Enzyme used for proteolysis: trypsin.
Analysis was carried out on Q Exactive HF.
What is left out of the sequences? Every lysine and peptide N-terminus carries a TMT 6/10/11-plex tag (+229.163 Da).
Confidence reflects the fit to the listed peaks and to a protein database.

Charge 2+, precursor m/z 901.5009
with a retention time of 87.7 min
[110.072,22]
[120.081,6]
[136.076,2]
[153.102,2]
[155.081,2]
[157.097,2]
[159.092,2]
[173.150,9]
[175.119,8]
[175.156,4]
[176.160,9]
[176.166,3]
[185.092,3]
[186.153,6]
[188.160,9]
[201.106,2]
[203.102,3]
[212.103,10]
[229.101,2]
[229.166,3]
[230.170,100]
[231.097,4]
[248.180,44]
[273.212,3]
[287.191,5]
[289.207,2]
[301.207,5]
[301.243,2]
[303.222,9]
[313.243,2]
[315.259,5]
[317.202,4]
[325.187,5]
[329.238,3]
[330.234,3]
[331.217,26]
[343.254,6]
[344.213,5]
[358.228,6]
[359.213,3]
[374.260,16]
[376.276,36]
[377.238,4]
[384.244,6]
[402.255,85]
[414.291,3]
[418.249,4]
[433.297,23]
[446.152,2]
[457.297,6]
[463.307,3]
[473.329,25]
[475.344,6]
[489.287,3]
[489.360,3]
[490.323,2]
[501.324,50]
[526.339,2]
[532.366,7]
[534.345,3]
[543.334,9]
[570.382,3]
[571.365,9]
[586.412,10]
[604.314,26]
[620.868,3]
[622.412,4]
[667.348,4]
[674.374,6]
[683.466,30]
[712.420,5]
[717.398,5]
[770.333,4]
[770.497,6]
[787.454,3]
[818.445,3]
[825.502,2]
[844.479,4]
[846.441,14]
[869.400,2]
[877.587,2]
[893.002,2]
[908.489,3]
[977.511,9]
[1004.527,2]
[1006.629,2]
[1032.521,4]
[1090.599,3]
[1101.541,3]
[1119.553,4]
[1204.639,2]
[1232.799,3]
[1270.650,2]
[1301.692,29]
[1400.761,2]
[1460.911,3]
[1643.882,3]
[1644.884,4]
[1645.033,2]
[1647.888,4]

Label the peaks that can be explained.
  376.28 y1 +K
  489.36 y2 +L
  586.41 y3 +P
  683.47 y4 +P
  770.50 y5 +S
  317.20 b1 +S
  418.25 b2 +T
  489.29 b3 +A
  604.31 b4 +D
  717.40 b5 +L
  846.44 b6 +E
  1032.52 b7 +W
  1119.55 b8 +S
  1101.54 b8-H2O
  289.21 a1
  818.45 a6
  1004.53 a7
  893.00 parent-NH3++
  159.09 immonium W
  230.17 intact tag

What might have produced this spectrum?
STADLEWSPPLK, probability 0.99

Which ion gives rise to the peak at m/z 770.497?
m/z 770.497 = y5; the last 5 residues (SPPLK), charge 1+.

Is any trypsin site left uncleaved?
No missed cleavages.

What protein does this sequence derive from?
Titin (TTN, A0A5F5PKC5), residues 17325 to 17336.

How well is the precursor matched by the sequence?
A theoretical m/z of 901.5086 puts the error at -8.6 ppm.